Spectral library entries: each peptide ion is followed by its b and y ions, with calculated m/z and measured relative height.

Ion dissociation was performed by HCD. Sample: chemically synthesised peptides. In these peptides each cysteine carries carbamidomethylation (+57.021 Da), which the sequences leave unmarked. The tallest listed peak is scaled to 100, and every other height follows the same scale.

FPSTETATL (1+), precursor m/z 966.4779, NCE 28
835.3832 45.00 [b8] / 819.4094 36.01 [y8] / 734.3356 100.00 [b7] / 663.2985 62.01 [b6] / 562.2507 95.02 [b5]
433.2082 15.00 [b4] / 245.1284 27.00 [b2] / 233.1496 15.00 [y2]

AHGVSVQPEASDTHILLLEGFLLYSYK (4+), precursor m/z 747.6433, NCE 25
1232.6561 8.83 [y10] / 1158.1051 8.83 [b22^2] / 1155.1068 100.00 [y20^2] / 1119.5721 30.88 [y9] / 1106.5804 10.30 [y19^2]
1101.5631 29.42 [b21^2] / 1042.0592 17.65 [y18^2] / 1028.0289 44.12 [b20^2] / 1006.5406 4.41 [y17^2] / 999.5182 22.06 [b19^2]
990.5295 54.39 [y8] / 934.9969 44.12 [b18^2] / 933.5081 19.12 [y7] / 878.4548 91.16 [b17^2] / 821.9128 58.84 [b16^2]
786.4396 33.81 [y6] / 772.4059 4.41 [b22^3] / 770.4070 35.30 [y20^3] / 765.3708 8.83 [b15^2] / 708.8287 2.94 [b14^2]
685.6884 4.41 [b20^3] / 679.3522 69.14 [b7] / 673.3555 60.30 [y5] / 623.6670 2.94 [b18^3] / 616.8317 2.94 [y10^2]
585.9724 4.41 [b17^3] / 560.2715 42.65 [y4] / 551.2936 39.70 [b6] / 467.2577 2.94 [y7^2] / 453.2274 7.35 [b9^2]
452.2252 11.77 [b5] / 397.2082 19.12 [y3] / 393.7234 7.35 [y6^2] / 388.7061 2.94 [b8^2] / 365.1932 10.30 [b4]
340.1797 23.54 [b7^2] / 310.1761 7.35 [y2] / 276.1505 8.83 [b6^2] / 209.1033 2.94 [b2] / 199.1077 1.47 [y3^2]
147.1128 2.94 [y1]

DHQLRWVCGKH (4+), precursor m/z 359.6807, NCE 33
836.4162 1.00 [b6] / 650.3369 5.00 [b5] / 528.2820 1.00 [y8^2] / 501.2238 10.00 [y4] / 494.2358 2.00 [b4]
471.7400 1.00 [y7^2] / 468.2459 3.00 [b7^2] / 440.8963 1.00 [y10^3] / 418.7117 10.00 [b6^2] / 395.2100 2.00 [y9^3]
381.1517 5.00 [b3] / 352.5238 2.00 [y8^3] / 341.1932 11.00 [y3] / 325.6721 18.99 [b5^2] / 300.6497 1.00 [y5^2]
284.1717 2.00 [y2] / 253.0931 23.00 [b2] / 251.1156 3.00 [y4^2] / 171.1002 2.00 [y3^2] / 156.0768 100.00 [y1]

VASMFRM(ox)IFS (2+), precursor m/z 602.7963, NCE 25
1105.5168 18.01 [y9] / 1099.5427 7.00 [b9] / 1034.4797 83.01 [y8] / 952.4743 100.00 [b8] / 947.4478 18.01 [y7]
839.3903 26.00 [b7] / 816.4073 33.01 [y6] / 692.3549 6.00 [b6] / 669.3389 18.99 [y5] / 553.2621 4.00 [y9^2]
550.2750 20.00 [b9^2] / 517.7435 12.00 [y8^2] / 513.2377 2.00 [y4] / 476.7408 41.99 [b8^2] / 474.2275 3.00 [y7^2]
420.1988 38.99 [b7^2] / 389.1853 4.00 [b4] / 366.2024 2.00 [y3] / 258.1448 21.00 [b3] / 253.1183 74.02 [y2]
171.1128 70.02 [b2] / 106.0499 9.00 [y1]

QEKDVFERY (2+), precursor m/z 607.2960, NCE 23
1085.5262 10.00 [y8] / 956.4836 83.98 [y7] / 828.3887 100.00 [y6] / 747.3672 5.00 [b6] / 713.3617 66.02 [y5]
614.2933 87.01 [y4] / 600.2988 11.00 [b5] / 543.2667 18.01 [y8^2] / 516.7591 38.99 [b8^2] / 501.2303 11.00 [b4]
478.7455 58.01 [y7^2] / 467.2249 21.00 [y3] / 338.1823 23.00 [y2] / 258.1085 27.00 [b2] / 182.0812 7.00 [y1]

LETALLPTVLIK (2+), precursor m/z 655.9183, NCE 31
1197.7454 4.00 [y11] / 1068.7028 38.99 [y10] / 967.6550 18.99 [y9] / 896.6179 34.01 [y8] / 783.5339 46.00 [y7]
670.4498 100.00 [y6] / 641.3868 3.00 [b6] / 573.3970 2.00 [y5] / 528.3028 10.00 [b5] / 472.3493 3.00 [y4]
415.2187 13.00 [b4] / 373.2809 9.00 [y3] / 344.1816 16.00 [b3] / 335.7285 4.00 [y6^2] / 260.1969 5.00 [y2]
243.1339 52.98 [b2] / 147.1128 8.00 [y1]

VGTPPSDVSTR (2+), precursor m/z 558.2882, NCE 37
1016.5007 6.00 [y10] / 959.4792 1.00 [y9] / 858.4316 35.01 [y8] / 840.4098 1.00 [b9] / 761.3788 87.01 [y7]
664.3260 21.00 [y6] / 577.2940 6.00 [y5] / 462.2671 17.00 [y4] / 429.7194 100.00 [y8^2] / 381.1931 35.01 [y7^2]
363.1987 4.00 [y3] / 258.1448 4.00 [b3] / 175.1190 4.00 [y1] / 157.0972 8.00 [b2]

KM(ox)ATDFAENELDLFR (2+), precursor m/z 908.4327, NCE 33
1540.7278 22.00 [y13] / 1469.6907 18.99 [y12] / 1368.6431 28.00 [y11] / 1253.6161 56.01 [y10] / 1106.5476 62.99 [y9]
1035.5105 41.99 [y8] / 1024.4404 2.00 [b9] / 910.3975 3.00 [b8] / 906.4680 47.00 [y7] / 792.4250 17.00 [y6]
781.3549 6.00 [b7] / 710.3178 6.00 [b6] / 663.3824 27.00 [y5] / 563.2494 18.99 [b5] / 550.2984 22.00 [y4]
448.2224 6.00 [b4] / 435.2714 100.00 [y3] / 347.1747 9.00 [b3] / 322.1874 22.00 [y2] / 276.1376 29.00 [b2]
175.1190 48.00 [y1]

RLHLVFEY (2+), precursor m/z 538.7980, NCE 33
895.5148 30.00 [b7] / 766.4722 38.99 [b6] / 619.4039 100.00 [b5] / 520.3354 62.01 [b4] / 458.1922 4.00 [y3]
448.2610 16.00 [b7^2] / 407.2514 40.99 [b3] / 383.7398 18.01 [b6^2] / 311.1237 4.00 [y2] / 310.2056 43.99 [b5^2]
270.1924 3.00 [b2] / 260.6714 30.00 [b4^2] / 182.0812 50.00 [y1]

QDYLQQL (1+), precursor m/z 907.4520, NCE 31
776.3574 8.00 [b6] / 648.2988 13.00 [b5] / 520.2402 32.01 [b4] / 407.1561 100.00 [b3] / 388.2191 11.00 [y3]
260.1605 17.00 [y2] / 244.0928 50.00 [b2] / 132.1019 3.00 [y1]